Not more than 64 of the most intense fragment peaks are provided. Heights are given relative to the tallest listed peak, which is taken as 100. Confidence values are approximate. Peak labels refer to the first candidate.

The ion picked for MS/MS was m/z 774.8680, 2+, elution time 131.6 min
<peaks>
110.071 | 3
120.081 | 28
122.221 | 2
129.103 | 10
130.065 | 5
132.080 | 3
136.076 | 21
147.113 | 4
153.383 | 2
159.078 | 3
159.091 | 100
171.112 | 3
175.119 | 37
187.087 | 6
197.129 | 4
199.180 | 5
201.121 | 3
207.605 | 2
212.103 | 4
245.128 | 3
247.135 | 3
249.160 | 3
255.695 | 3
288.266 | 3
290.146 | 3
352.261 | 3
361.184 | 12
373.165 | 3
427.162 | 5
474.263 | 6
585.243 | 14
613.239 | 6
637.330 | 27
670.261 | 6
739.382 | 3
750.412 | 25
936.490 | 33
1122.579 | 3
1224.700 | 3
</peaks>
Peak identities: immonium W (159.091) | y1 (175.119) | y7 (936.490) | y5 (637.330) | y6 (750.412) | immonium Y (136.076) | a4 (585.243) | y3 (361.184) | b4 (613.239) | y4 (474.263) | b3 (427.162) | y8 (1122.579) | y2 (290.146) | internal WW (373.165)
Best match: (pyro)-QEWWWLYIADR
Confidence in the match: high, 99%
PTMs: cyclisation to pyroglutamate on the N-terminus | Molecular formula: C77H97N17O18 | Error: +1.1 ppm | Cleavages seen: 8 of 10 | Precursor neutral mass: 1547.721 Da

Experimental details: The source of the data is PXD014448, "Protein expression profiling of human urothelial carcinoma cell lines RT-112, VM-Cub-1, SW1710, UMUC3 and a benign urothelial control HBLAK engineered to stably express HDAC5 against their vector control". Source organism: Homo sapiens. Sample details: strain: UM-UC-3; material: cultured cells; genotype: empty vector control; health: urothelial carcinoma; medium: DMEM GlutaMAX with 10% fetal calf serum. The enzyme used for digestion was trypsin. Tandem mass spectra were obtained on Q Exactive by means of HCD fragmentation.